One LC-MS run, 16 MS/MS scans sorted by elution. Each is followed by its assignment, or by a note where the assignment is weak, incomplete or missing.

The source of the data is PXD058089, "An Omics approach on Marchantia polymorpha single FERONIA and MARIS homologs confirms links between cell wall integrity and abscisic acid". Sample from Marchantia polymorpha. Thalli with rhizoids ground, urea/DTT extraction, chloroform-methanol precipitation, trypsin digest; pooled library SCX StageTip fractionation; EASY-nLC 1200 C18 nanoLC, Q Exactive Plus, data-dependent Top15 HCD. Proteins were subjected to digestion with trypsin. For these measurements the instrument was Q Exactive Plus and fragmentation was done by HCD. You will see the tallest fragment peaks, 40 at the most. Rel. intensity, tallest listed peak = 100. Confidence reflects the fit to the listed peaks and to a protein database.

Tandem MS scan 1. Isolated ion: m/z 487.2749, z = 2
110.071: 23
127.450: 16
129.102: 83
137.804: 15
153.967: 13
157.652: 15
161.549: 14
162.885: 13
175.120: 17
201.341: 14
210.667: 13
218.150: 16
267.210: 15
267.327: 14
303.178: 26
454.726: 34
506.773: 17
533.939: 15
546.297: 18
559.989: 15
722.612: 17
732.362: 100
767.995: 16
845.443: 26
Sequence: KIAQTEQR
Estimated confidence: high, 85%
Calculated monoisotopic mass: 972.5352 Da; Source protein: DNA topoisomerase I (AXG93_1247s1150, A0A176WPS1); Protein's organism: Marchantia polymorpha; Measured neutral mass: 972.535 Da
Peak labels:
175.120 → y1
303.178 → y2
732.362 → y6
845.443 → y7

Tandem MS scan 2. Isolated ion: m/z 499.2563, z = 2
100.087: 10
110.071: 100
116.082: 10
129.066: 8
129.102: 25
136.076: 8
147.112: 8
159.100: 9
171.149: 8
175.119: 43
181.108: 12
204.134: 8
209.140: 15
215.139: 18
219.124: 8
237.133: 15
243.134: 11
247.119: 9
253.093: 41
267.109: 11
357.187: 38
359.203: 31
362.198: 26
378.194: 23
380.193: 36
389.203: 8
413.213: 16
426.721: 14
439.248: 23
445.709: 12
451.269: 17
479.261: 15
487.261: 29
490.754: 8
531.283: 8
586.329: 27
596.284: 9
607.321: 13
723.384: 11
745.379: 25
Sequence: IEHLNTDR
Estimated confidence: low, 45%
Measured neutral mass: 996.498 Da
Peak labels:
175.119 → y1
378.194 → y6^2
243.134 → b2
380.193 → b3
607.321 → b5
215.139 → a2
110.071 → immonium H

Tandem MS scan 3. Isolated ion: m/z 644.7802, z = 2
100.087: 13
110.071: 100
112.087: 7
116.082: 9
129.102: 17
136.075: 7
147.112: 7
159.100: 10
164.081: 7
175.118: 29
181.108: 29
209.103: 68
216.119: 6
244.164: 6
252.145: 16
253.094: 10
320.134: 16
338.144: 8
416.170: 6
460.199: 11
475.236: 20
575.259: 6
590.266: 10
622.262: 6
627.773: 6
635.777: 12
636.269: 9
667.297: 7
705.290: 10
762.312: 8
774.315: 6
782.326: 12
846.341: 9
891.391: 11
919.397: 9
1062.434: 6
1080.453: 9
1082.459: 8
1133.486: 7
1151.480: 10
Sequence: no peptide assigned
Measured neutral mass: 1287.546 Da

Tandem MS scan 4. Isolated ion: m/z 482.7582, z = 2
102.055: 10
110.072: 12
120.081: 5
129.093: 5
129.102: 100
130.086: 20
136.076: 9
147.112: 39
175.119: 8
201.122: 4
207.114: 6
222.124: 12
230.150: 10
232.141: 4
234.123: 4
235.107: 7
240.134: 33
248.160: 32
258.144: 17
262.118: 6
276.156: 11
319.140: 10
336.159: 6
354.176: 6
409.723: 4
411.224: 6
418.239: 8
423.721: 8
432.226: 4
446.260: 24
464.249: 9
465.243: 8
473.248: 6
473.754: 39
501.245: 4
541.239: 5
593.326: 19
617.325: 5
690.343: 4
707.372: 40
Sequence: EKNFGIEK
Estimated confidence: very high, 98%
Calculated monoisotopic mass: 963.5025 Da; Source protein: DNA-directed RNA polymerase subunit alpha (rpoA, P06270); Protein's organism: Marchantia polymorpha; Measured neutral mass: 963.502 Da
Peak labels:
147.112 → y1
276.156 → y2
446.260 → y4
593.326 → y5
707.372 → y6
418.239 → y7^2
258.144 → b2
129.102 → y1-18
130.086 → y1-17
690.343 → y6-17
409.723 → y7-17^2
240.134 → b2-18
354.176 → b3-18
501.245 → b4-18
102.055 → a1
230.150 → a2
473.754 → precursor-18^2
234.123 → internal-NF-28
262.118 → internal-NF
319.140 → internal-NFG
432.226 → internal-NFGI
120.081 → immonium F

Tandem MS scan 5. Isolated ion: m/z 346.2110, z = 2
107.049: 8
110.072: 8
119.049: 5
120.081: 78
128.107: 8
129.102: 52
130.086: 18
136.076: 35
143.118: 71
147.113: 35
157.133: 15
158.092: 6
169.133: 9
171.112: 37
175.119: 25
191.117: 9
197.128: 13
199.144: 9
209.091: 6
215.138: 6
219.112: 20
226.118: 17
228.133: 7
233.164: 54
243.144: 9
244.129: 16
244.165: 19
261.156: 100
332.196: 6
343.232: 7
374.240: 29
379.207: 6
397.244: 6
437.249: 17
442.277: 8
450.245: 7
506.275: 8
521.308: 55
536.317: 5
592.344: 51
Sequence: VAAVGFK
Estimated confidence: very low, 25%
Measured neutral mass: 690.407 Da
Peak labels:
147.113 → y1
521.308 → y5
261.156 → y5^2
592.344 → y6
171.112 → b2
129.102 → y1-18
130.086 → y1-17
143.118 → a2
228.133 → internal-AVG
120.081 → immonium F

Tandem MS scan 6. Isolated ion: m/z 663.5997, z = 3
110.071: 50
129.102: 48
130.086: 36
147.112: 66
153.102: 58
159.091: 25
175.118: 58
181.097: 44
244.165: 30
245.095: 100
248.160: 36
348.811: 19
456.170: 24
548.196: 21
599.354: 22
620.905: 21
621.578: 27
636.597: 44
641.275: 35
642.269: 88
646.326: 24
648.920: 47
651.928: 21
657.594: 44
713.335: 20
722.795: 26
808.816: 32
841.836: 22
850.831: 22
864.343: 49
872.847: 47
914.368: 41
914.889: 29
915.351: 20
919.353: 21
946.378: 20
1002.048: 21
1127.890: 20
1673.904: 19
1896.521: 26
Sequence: unassigned
Measured neutral mass: 1987.777 Da

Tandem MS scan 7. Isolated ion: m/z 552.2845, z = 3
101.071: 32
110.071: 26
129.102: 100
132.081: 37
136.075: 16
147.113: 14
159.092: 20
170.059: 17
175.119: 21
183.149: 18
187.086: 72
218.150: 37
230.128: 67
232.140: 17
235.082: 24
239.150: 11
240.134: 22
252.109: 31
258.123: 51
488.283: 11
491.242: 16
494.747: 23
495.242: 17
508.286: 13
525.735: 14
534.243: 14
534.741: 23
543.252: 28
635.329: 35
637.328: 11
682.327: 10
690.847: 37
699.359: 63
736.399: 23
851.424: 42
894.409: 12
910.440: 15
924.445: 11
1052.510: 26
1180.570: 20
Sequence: not identified
Measured neutral mass: 1653.832 Da

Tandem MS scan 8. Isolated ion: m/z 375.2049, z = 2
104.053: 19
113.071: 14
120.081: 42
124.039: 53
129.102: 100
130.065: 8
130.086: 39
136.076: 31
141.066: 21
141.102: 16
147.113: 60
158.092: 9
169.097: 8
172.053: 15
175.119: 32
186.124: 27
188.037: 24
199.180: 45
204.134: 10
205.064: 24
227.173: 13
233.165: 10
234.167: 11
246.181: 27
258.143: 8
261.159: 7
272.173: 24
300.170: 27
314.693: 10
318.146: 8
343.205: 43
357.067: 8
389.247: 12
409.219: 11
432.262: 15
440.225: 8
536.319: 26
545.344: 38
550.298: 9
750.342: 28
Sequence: no confident match
Measured neutral mass: 748.395 Da

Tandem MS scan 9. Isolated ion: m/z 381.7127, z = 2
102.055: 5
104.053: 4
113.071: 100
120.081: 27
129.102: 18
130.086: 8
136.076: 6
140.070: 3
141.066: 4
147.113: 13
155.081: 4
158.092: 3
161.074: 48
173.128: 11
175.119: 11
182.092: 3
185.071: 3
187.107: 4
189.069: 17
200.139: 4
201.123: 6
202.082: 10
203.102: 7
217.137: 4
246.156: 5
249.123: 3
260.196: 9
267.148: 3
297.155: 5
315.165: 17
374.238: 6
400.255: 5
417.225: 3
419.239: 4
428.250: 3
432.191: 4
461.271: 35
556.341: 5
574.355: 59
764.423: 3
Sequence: GMLSNLK
Estimated confidence: high, 90%
Calculated monoisotopic mass: 761.4106 Da; Measured neutral mass: 761.411 Da
Peak labels:
147.113 → y1
260.196 → y2
374.238 → y3
461.271 → y4
574.355 → y5
189.069 → b2
129.102 → y1-18
130.086 → y1-17
556.341 → y5-18
161.074 → a2
173.128 → internal-LS-28
201.123 → internal-LS
202.082 → internal-SN
297.155 → internal-LSN-18
315.165 → internal-LSN
428.250 → internal-LSNL
104.053 → immonium M

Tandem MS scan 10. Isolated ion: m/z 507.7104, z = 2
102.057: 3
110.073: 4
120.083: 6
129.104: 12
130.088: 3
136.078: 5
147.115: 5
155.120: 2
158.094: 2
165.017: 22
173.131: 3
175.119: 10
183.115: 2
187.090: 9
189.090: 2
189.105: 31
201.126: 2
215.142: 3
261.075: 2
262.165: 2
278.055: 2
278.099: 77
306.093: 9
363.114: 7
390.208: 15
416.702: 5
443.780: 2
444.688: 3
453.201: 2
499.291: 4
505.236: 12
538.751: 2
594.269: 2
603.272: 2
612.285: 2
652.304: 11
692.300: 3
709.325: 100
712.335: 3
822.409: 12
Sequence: unidentified
Measured neutral mass: 1013.406 Da

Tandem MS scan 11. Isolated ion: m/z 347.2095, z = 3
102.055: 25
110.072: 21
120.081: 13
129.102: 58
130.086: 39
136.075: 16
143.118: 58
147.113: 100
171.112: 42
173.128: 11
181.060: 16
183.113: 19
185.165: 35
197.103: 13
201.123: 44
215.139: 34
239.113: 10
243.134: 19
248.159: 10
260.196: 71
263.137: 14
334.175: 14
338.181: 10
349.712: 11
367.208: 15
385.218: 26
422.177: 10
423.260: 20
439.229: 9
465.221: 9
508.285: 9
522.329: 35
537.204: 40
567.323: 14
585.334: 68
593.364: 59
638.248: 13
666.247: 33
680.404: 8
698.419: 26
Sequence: LEVISIHTK
Estimated confidence: very high, 98%
Calculated monoisotopic mass: 1038.6073 Da; Source protein: Uncharacterized protein (AXG93_313s1110, A0A176VD67); Protein's organism: Marchantia polymorpha; Measured neutral mass: 1038.607 Da
Peak labels:
147.113 → y1
248.159 → y2
385.218 → y3
585.334 → y5
698.419 → y6
349.712 → y6^2
243.134 → b2
129.102 → y1-18
130.086 → y1-17
367.208 → y3-18
567.323 → y5-18
680.404 → y6-18
215.139 → a2
338.181 → internal-SIH
439.229 → internal-SIHT
102.055 → immonium E
110.072 → immonium H

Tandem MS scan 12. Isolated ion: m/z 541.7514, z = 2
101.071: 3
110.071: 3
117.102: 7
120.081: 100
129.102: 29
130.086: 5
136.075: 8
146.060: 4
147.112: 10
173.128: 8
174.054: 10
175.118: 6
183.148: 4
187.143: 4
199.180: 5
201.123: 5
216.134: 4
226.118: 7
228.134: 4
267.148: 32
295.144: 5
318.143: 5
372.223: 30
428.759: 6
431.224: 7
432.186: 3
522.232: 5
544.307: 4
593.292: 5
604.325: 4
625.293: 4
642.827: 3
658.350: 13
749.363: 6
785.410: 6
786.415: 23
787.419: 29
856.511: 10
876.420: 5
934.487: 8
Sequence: ADFNLC[+57.0215]QSK
Estimated confidence: moderate, 70%
Measured neutral mass: 1081.488 Da
Peak labels:
147.112 → y1
522.232 → y4
749.363 → y6
129.102 → y1-18
130.086 → y1-17
216.134 → y2-18
101.071 → immonium Q
120.081 → immonium F

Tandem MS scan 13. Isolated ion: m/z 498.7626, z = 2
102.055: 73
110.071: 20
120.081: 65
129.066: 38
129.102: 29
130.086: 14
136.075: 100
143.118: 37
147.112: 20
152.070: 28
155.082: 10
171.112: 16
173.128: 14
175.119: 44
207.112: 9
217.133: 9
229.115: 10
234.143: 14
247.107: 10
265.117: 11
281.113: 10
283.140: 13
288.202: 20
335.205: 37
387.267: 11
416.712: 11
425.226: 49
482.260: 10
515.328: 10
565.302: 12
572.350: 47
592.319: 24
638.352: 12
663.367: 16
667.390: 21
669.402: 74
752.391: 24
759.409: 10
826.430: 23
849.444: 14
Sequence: FPNGVTFSK
Estimated confidence: high, 95%
Calculated monoisotopic mass: 995.5076 Da; Measured neutral mass: 995.511 Da
Peak labels:
147.112 → y1
234.143 → y2
482.260 → y4
638.352 → y6
752.391 → y7
849.444 → y8
425.226 → y8^2
129.102 → y1-18
130.086 → y1-17
416.712 → y8-17^2
217.133 → a2
120.081 → immonium F

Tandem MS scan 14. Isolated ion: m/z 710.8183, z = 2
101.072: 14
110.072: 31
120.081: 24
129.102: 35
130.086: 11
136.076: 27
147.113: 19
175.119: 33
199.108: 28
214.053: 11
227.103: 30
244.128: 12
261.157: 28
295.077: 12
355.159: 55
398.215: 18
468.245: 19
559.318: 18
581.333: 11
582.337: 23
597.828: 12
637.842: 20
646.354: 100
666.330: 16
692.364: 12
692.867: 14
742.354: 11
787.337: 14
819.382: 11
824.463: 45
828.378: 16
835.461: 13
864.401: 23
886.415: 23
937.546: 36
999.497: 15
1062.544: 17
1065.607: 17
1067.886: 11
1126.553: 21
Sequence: not identified
Measured neutral mass: 1419.622 Da

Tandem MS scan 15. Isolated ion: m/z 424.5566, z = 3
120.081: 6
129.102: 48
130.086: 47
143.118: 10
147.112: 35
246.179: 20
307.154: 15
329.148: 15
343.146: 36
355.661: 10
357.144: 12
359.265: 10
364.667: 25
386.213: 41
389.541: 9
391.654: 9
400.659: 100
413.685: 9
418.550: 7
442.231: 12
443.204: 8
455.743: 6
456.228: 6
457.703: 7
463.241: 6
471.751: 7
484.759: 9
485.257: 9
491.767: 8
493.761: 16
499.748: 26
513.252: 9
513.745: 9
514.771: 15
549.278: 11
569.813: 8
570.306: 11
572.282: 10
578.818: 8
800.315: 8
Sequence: unassigned
Measured neutral mass: 1270.648 Da

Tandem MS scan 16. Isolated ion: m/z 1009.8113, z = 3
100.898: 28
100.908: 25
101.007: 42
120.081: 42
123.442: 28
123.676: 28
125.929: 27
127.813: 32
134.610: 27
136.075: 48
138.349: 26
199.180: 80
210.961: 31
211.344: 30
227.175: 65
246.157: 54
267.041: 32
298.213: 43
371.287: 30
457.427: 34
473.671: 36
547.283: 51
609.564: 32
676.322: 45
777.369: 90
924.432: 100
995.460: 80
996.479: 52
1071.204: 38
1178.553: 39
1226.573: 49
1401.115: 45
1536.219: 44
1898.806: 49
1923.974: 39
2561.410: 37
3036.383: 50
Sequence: LIAFYDDNHISIDGDTEIAFTESVDAR
Estimated confidence: high, 90%
Calculated monoisotopic mass: 3026.4145 Da; Source protein: transketolase (AXG93_3340s1130, A0A176VV86); Protein's organism: Marchantia polymorpha; Measured neutral mass: 3026.412 Da
Peak labels:
246.157 → y2
547.283 → y5
676.322 → y6
777.369 → y7
924.432 → y8
995.460 → y9
1401.115 → y25^2
227.175 → b2
298.213 → b3
199.180 → a2
120.081 → immonium F
136.075 → immonium Y